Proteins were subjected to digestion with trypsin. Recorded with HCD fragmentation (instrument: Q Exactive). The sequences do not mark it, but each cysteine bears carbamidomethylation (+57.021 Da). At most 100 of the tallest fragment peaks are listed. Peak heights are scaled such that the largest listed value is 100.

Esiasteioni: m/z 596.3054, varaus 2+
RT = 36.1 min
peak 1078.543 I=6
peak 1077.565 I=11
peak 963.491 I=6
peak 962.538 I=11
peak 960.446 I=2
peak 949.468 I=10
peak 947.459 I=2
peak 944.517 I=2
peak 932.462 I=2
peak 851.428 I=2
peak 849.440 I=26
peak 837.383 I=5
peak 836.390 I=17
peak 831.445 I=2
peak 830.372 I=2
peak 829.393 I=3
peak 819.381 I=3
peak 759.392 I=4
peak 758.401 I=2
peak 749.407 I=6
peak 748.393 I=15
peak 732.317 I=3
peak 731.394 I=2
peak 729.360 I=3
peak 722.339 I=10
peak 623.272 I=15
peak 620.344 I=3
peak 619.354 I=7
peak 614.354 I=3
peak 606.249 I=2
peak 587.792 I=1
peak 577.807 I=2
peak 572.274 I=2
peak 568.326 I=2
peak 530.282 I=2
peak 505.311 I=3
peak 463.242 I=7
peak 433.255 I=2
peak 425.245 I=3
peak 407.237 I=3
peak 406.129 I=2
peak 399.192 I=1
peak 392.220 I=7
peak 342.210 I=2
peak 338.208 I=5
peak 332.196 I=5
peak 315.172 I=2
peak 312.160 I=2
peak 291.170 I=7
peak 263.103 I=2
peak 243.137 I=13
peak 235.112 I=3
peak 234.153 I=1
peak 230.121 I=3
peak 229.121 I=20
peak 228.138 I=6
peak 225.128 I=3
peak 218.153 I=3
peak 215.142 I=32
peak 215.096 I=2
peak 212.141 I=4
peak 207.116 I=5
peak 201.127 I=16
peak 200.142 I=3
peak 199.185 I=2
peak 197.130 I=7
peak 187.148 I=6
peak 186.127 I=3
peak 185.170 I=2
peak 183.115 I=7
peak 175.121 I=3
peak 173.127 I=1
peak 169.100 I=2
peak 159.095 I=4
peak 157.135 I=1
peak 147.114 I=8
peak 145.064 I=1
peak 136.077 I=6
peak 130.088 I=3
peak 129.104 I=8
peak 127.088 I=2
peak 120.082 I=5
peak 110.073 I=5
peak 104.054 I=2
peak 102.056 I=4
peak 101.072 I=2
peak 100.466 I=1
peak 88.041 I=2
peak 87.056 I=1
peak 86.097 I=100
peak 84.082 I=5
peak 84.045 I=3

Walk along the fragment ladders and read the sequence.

The precursor at m/z 596.3054, charge 2+, has a neutral mass of 1190.596 Da.

The y ions, taken from the C-terminus, build up from water plus a proton (19.018):
y1 147.114: +128.096 = K
y2 218.153: +71.039 = A
y3 332.196: +114.043 = N
y4 463.242: +131.046 = M
y5 623.272: +160.030 = C(+57.02)
y6 722.339: +99.067 = V
y7 836.390: +114.051 = N
y8 949.468: +113.078 = L/I
Beyond the last y ion, up to the whole peptide (MH+): 242.14 = possibly E + L/I, or K + N (order not shown)

b ladder (N-terminus first), start = proton (1.007):
b2 243.137: +242.130 = possibly E + L/I, or K + N (order not shown)
b ion 729.360: +486.223 = unidentified residues

The steps fix [242.130]LNVCMNAK, where a mass stands for residues that they leave open. Leu and Ile weigh the same, so both are written L.

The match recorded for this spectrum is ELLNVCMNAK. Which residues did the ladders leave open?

EL accounts for the 242.130 gap (calc. 242.127).
Whole peptide: calculated 1190.579 Da, measured 1190.596.

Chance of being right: 99%
Ion assignments: 147.11 [y1]; 218.15 [y2]; 332.20 [y3]; 463.24 [y4]; 623.27 [y5]; 722.34 [y6]; 836.39 [y7]; 949.47 [y8]; 243.14 [b2]; 729.36 [b6]; 129.10 [y1-H2O]; 130.09 [y1-NH3]; 200.14 [y2-H2O]; 201.13 [y2-NH3]; 315.17 [y3-NH3]; 606.25 [y5-NH3]; 932.46 [y8-NH3]; 225.13 [b2-H2O]; 338.21 [b3-H2O]; 102.06 [a1]; 215.14 [a2]; 587.79 [prec-NH3^2+]; 228.14 [int LN]; 406.13 [int CMN]; 84.05 [imm(E-H2O)]; 84.08 [imm(K-NH3)]; 86.10 [imm(L/I)]; 87.06 [imm(N)]; 104.05 [imm(M)]